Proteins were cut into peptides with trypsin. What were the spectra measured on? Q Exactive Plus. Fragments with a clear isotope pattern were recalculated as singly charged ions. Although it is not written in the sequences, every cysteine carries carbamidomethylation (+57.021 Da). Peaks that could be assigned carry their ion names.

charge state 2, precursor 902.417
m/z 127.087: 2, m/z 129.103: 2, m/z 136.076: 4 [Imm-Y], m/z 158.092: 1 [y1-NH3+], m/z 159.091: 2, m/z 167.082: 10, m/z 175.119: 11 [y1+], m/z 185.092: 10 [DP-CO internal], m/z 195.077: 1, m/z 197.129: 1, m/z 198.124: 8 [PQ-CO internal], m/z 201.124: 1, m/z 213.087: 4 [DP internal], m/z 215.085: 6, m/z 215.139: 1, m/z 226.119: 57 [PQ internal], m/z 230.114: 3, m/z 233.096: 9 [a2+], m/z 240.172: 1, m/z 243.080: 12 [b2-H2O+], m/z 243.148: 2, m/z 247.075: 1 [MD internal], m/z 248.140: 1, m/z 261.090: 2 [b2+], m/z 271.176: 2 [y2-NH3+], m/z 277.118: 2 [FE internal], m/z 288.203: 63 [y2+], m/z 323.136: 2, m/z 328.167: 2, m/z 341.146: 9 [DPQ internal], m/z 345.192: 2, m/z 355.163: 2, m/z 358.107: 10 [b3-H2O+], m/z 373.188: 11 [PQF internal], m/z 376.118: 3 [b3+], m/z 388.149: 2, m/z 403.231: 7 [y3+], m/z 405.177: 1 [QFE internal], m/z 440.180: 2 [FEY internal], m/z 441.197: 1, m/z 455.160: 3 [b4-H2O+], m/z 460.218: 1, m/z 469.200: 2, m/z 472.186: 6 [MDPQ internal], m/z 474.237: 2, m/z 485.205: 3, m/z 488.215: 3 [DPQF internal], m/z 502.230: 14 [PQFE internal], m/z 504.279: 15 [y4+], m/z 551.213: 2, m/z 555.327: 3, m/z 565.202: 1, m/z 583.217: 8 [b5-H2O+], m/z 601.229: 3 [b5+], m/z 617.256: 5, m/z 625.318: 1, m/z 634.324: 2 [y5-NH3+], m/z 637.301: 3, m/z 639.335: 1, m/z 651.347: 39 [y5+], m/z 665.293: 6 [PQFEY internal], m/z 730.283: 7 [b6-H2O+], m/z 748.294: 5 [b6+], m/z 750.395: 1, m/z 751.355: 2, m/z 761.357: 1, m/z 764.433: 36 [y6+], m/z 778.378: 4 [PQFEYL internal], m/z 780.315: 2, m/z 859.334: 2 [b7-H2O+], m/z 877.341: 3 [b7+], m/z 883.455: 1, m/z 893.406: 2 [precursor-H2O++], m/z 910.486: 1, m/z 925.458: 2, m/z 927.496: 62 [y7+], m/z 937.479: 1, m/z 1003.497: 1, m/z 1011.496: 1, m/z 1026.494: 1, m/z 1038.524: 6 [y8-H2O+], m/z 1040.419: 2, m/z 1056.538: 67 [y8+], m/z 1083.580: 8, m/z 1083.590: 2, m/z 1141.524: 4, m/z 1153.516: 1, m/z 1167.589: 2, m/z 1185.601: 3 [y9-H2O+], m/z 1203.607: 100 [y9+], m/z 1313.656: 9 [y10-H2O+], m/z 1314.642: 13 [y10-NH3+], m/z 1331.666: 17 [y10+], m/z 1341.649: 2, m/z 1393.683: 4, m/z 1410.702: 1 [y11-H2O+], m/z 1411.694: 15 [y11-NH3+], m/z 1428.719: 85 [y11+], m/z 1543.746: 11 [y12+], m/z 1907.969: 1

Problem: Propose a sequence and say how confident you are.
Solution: EMDPQFEYLFTDLR
Confidence in the match: confident